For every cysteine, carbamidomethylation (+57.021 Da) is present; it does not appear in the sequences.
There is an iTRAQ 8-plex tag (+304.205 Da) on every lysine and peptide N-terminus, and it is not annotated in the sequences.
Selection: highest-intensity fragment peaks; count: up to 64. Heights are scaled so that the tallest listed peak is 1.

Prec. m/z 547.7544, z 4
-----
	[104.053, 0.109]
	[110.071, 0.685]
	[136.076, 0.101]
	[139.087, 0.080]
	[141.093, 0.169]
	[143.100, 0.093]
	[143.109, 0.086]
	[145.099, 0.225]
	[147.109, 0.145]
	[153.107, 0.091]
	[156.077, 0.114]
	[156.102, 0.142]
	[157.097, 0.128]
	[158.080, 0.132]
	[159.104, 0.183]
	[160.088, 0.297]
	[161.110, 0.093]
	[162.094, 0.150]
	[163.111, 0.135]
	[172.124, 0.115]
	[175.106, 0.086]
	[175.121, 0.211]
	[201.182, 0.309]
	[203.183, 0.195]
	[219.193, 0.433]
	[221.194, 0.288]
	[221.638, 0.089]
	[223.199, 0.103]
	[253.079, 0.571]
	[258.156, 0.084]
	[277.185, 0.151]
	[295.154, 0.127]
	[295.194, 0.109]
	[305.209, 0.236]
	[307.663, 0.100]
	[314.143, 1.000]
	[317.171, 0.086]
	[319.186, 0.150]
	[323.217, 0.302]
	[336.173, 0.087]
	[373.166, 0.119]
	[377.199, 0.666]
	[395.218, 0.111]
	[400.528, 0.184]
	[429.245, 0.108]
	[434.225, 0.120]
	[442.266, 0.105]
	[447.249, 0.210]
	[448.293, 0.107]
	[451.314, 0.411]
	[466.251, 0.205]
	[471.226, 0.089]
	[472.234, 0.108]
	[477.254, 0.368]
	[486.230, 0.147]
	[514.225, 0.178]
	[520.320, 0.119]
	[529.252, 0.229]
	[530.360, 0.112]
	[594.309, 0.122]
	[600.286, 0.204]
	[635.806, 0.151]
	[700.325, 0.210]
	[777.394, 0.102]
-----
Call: GDHGYHLDAEM(ox)QAHMR
Chance of being right: 60%
Lower-ranked matches: GDHGYHLDAEMQAHM(ox)R - 35%
The fragments leave the site open.
Protein match: Endoplasmic reticulum transmembrane protein (C7M84_006418, A0A423TF23) | Organism: Penaeus vannamei | Measured neutral mass: 2186.988 Da
Fragment annotation for the leading candidate: 110.07: immonium H | 477.25: b2 | 305.21: tag ion | 175.12: y1 | 700.33: b10++ | 600.29: b8++ | 400.53: b8+++ | 635.81: b9++ | 486.23: b6++ | 104.05: immonium M | 136.08: immonium Y | 307.66: b3++ | 336.17: b4++

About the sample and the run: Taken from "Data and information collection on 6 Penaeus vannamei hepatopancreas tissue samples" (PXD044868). The analysed material came from Penaeus vannamei. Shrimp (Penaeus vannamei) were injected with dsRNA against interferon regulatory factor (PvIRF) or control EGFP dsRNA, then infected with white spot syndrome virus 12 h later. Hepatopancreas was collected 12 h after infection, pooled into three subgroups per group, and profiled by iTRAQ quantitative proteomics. Conditions of this sample: material: hepatopancreas; treatment: white spot syndrome virus infection; time: 12 h post infection. Digest: trypsin. Spectrometer: Q Exactive HF.